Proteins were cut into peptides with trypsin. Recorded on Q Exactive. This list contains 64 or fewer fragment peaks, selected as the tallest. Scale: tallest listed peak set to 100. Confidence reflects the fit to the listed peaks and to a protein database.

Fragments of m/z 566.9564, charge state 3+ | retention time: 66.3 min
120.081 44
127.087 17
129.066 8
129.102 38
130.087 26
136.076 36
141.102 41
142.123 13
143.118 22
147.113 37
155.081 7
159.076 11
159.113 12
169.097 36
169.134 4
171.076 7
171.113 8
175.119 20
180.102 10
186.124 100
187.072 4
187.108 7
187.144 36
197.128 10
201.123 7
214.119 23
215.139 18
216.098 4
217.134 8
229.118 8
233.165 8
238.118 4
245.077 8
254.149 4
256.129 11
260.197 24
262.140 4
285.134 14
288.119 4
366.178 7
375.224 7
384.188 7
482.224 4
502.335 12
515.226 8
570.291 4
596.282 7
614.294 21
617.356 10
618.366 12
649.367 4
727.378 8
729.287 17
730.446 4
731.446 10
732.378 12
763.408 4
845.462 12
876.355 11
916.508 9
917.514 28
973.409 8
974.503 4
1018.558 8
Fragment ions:
y1 +K 147.11
y2 +L 260.20
y3 +D 375.22
y5 +EL 617.36
y6 +D 732.38
y7 +L 845.46
y8 +E 974.50
b2 +NV 214.12
y1-H2O 129.10
y1-NH3 130.09
a2 186.12
internal PAS-H2O 238.12
internal PAS 256.13
internal PASQ 384.19
Peptide matches:
1. NVPASQQELDELDLK, probability 99%
Modified residues: none
Precursor mass error: +0.1 ppm
Matched intensity: 34%
Bonds covered: 8 of 14
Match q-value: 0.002
Measured neutral mass: 1697.847 Da
Order not shown by the fragments: N1-V2, P3-Q7, E11-L12